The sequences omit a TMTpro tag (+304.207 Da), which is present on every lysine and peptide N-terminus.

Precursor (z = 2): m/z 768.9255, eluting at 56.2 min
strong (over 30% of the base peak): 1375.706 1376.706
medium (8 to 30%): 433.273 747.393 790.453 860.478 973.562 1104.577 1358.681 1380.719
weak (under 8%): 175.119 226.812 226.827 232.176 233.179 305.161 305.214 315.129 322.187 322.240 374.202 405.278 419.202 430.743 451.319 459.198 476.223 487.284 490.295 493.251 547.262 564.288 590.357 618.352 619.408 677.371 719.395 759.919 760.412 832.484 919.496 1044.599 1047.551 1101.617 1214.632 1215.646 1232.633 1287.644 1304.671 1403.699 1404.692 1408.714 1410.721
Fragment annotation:
- y1+ +R, 175.12
- y2+ +F, 322.19
- y4+ +GN, 493.25
- y5+ +A, 564.29
- y6+ +I, 677.37
- y7+ +I, 790.45
- y8+ +E, 919.50
- y9+ +Q, 1047.55
- y10+ +G, 1104.58
- b1+ +Q, 433.27
- b2+ +G, 490.30
- b3+ +Q, 618.35
- b4+ +E, 747.39
- b5+ +I, 860.48
- b6+ +I, 973.56
- b7+ +A, 1044.60
- b8+ +G, 1101.62
- y2-NH3+, 305.16
- y3-NH3+, 419.20
- y4-NH3+, 476.22
- y5-NH3+, 547.26
- a1+, 405.28
- a3+, 590.36
- a4+, 719.40
- a5+, 832.48
- precursor-H2O++, 759.92
- precursor-NH3++, 760.41
- internal-GQE, 315.13
- whole tag, 305.21
Likeliest peptide: QGQEIIAGNFR
Est. probability: 99%
Mass error: -1.1 ppm; Bond coverage: 10 of 10; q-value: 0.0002; Measured neutral mass: 1535.836 Da

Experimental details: The proteins underwent trypsin digestion. MS/MS acquired on Orbitrap Fusion Lumos.